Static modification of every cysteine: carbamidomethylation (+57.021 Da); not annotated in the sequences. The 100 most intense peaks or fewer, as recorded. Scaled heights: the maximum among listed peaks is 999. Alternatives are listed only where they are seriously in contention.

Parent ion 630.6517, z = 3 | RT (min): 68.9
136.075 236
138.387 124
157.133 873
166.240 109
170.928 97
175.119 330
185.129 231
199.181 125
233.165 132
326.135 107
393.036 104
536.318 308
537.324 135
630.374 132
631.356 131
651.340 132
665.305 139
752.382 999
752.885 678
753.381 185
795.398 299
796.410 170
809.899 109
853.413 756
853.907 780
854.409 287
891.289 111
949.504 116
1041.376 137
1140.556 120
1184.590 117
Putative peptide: ALSDYRFELGSDTFIR, 0.99
PTMs: none
Chemical formula: C85H128N22O27
Monoisotopic mass: 1888.9319 Da
Mass error: +0.7 ppm
Intensity explained: 68%
Cleavages seen: 9 of 15
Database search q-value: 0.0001
From protein: DM2 domain-containing protein (ASPBRDRAFT_155725, A0A1L9UG55)
Protein positions: 306-321
Neutral mass: 1888.933 Da
Ions assigned:
- y1, 175.119
- y4, 536.318
- y5, 651.340
- y7, 795.398
- y10, 1184.590
- y12++, 752.382
- y13++, 809.899
- b2, 185.129
- b7, 853.413
- a2, 157.133
- imm Y, 136.075
- y4 isotope, 537.324
- y12++ isotope, 752.885
- y12++ 2nd isotope, 753.381
- b7 isotope, 854.409

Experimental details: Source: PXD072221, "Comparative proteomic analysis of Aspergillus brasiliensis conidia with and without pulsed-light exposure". Sampled organism(s): Aspergillus brasiliensis CBS 101740. Sample details: strain: CBS 101740; material: conidia; treatment: untreated control; dose: 0 J/cm2. Protease used: trypsin. Mass spectrometer: Q Exactive HF.